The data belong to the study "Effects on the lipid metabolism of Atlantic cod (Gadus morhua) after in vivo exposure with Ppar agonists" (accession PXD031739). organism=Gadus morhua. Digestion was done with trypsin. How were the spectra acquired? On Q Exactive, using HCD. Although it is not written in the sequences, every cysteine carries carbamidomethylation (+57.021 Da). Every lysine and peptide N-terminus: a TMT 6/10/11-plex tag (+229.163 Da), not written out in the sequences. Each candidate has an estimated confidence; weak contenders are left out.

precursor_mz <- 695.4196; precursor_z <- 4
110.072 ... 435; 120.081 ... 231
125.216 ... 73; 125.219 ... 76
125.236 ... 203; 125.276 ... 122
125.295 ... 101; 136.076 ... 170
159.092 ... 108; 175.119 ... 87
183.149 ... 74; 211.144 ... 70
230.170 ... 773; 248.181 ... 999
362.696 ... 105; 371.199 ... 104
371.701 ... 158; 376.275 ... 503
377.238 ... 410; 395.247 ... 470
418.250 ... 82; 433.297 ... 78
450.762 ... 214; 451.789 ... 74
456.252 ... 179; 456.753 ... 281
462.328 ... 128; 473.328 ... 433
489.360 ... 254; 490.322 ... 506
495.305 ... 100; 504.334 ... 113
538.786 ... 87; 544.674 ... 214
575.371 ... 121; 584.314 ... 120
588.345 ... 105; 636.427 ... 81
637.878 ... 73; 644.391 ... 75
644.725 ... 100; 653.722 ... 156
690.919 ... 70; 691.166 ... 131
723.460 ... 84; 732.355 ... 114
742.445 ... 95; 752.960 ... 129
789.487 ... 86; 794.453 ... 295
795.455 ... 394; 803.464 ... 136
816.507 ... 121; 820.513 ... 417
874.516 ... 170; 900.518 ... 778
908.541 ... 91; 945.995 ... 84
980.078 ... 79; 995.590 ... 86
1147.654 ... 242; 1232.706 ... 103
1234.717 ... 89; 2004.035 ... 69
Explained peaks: 376.275: y1 +K, 489.360: y2 +L, 636.427: y3 +F, 723.460: y4 +S, 820.513: y5 +P, 1147.654: y8 +PTE, 752.960: y9++ +K, 995.590: y13++, 789.487: b3 +KSD, 395.247: b3++, 451.789: b4++ +I, 495.305: b5++ +S, 588.345: b6++ +W, 637.878: b7++ +V, 816.507: b8++ +K, 544.674: b8+++, 980.078: b11++ +PTE, 653.722: b11+++, 690.919: prec-H2O++++, 691.166: prec-NH3++++, 120.081: immonium F, 159.092: immonium W, 230.170: cleaved tag
Candidate: KSDISWVKPTEPSFLK
Conf.: 99%
Lower-ranked matches: none in contention
Mods: only the fixed ones | Mass error: -0.4 ppm | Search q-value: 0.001 | Protein match: Zgc:77056 (kiaa1143, A0A8C5A1X7) | Observed mass: 2777.649 Da | Residues the ladder does not order: K1-D3, P9-E11